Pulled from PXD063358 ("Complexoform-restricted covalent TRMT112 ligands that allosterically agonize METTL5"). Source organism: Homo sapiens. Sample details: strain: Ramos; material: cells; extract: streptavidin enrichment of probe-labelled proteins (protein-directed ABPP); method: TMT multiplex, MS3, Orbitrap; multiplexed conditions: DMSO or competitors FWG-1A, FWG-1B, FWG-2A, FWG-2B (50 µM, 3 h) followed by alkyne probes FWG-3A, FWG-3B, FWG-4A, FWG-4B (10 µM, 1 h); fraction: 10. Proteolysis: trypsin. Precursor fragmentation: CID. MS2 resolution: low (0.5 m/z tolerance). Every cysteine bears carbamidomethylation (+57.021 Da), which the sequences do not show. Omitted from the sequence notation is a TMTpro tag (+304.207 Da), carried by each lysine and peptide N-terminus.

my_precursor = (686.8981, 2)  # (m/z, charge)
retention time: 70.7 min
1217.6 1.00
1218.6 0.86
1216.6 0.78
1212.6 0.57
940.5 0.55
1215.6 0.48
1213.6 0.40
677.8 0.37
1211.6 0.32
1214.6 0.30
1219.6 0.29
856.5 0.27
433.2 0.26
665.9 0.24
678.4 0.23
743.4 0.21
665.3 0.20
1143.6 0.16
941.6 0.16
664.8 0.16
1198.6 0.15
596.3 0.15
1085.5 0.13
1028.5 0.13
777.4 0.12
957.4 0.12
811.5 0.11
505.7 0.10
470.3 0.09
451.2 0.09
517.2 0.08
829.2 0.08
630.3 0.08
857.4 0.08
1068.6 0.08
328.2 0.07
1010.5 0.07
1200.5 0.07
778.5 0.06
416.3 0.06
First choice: QYFITAGLR
Estimated confidence: 99%
Could also be: nothing close
Modified residues: only the fixed ones; Elemental formula: C58[13C]7H102N14[15N]2O16; Error: -1.4 ppm; Share of listed intensity explained: 33%; Cleavages seen: 8 of 8; Protein: WD repeat-containing protein 76 (WDR76, Q9H967); Protein positions: 462-470; Order not shown by the fragments: none
Explained peaks: {"416.3": "y4", "517.2": "y5", "630.3": "y6", "777.4": "y7", "940.5": "y8", "433.2": "b1", "596.3": "b2", "743.4": "b3", "856.5": "b4", "957.4": "b5", "1028.5": "b6", "1085.5": "b7", "1198.6": "b8", "328.2": "y3-NH3", "1010.5": "b6-H2O", "1068.6": "b7-NH3", "677.8": "precursor-H2O++", "778.5": "y7 iso1", "857.4": "b4 iso1", "941.6": "y8 iso1"}